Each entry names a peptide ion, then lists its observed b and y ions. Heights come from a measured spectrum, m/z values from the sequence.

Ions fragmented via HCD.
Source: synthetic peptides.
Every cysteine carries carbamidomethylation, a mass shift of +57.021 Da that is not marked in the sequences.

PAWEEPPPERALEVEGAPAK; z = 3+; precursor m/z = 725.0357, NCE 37
peak 147.113 / 0.320 y1
peak 169.097 / 0.490 b2
peak 218.150 / 0.180 y2
peak 315.203 / 1.000 y3
peak 355.176 / 0.170 b3
peak 386.240 / 0.060 y4
peak 443.261 / 0.130 y5
peak 484.219 / 0.150 b4
peak 572.304 / 0.060 y6
peak 613.262 / 0.100 b5
peak 671.372 / 0.040 y7
peak 683.870 / 0.040 y13++
peak 732.396 / 0.230 y14++
peak 751.867 / 0.020 b13++
peak 780.923 / 0.570 y15++
peak 800.415 / 0.030 y8
peak 801.402 / 0.020 b14++
peak 845.444 / 0.040 y16++
peak 894.434 / 0.010 b16++
peak 909.965 / 0.060 y17++
peak 984.536 / 0.010 y10
peak 1003.005 / 0.040 y18++
peak 1038.523 / 0.020 y19++
peak 1140.637 / 0.020 y11
peak 1189.564 / 0.030 b10
peak 1463.785 / 0.050 y14
peak 1560.838 / 0.030 y15

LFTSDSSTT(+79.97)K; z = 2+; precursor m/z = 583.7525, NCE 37
peak 147.113 / 0.910 y1
peak 261.160 / 1.000 b2
peak 362.207 / 0.170 b3
peak 603.239 / 0.420 y5
peak 718.266 / 0.360 y6
peak 805.298 / 0.470 y7
peak 906.345 / 0.990 y8

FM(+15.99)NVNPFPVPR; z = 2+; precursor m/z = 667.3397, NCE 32
peak 175.119 / 0.060 y1
peak 272.172 / 0.300 y2
peak 295.111 / 0.420 b2
peak 356.711 / 0.020 y6++
peak 371.240 / 0.040 y3
peak 409.154 / 0.280 b3
peak 468.293 / 0.340 y4
peak 508.222 / 0.150 b4
peak 615.361 / 0.090 y5
peak 622.265 / 0.050 b5
peak 712.414 / 1.000 y6
peak 719.318 / 0.010 b6
peak 826.457 / 0.690 y7
peak 866.387 / 0.020 b7
peak 925.525 / 0.140 y8
peak 1039.568 / 0.410 y9

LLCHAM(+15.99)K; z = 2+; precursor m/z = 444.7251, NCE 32
peak 147.113 / 0.667 y1
peak 227.175 / 0.192 b2
peak 294.148 / 0.151 y2
peak 331.641 / 0.323 y5++
peak 365.185 / 0.354 y3
peak 388.183 / 0.404 y6++
peak 502.244 / 0.404 y4
peak 662.275 / 1.000 y5
peak 775.359 / 0.182 y6

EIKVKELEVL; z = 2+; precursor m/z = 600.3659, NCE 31
peak 132.102 / 1.000 y1
peak 231.170 / 0.660 y2
peak 243.134 / 0.330 b2
peak 470.297 / 0.394 b4
peak 479.303 / 0.468 y8++
peak 727.435 / 0.840 b6
peak 730.435 / 0.404 y6
peak 840.519 / 0.340 b7
peak 957.598 / 0.627 y8
peak 969.562 / 0.564 b8